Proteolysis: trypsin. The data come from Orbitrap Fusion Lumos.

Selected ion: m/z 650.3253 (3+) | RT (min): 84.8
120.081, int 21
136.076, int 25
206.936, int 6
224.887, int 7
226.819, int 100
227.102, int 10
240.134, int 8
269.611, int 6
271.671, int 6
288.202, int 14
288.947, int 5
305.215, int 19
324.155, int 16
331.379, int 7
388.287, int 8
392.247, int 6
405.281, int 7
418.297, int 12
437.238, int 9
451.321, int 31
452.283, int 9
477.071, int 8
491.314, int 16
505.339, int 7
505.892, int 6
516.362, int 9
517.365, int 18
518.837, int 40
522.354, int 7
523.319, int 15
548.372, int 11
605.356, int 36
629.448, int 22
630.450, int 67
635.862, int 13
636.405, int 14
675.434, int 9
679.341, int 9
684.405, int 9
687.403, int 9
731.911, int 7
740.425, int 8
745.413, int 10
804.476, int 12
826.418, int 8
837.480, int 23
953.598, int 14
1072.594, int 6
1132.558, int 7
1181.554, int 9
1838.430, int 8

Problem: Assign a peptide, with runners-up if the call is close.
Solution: (tmtpro)-SVNYPEEFFEDIR
Match probability: 99%

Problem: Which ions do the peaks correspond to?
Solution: immonium F 120.08; immonium Y 136.08; y2 288.20; intact tag 305.22; b1 392.25; b2 491.31; b3 605.36; y5 679.34; y6 826.42; y9 1181.55

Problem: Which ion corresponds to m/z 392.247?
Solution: m/z 392.247 is due to b1, that is, the first residue (S), charge 1+.

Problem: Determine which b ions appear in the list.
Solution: b1, b2 and b3.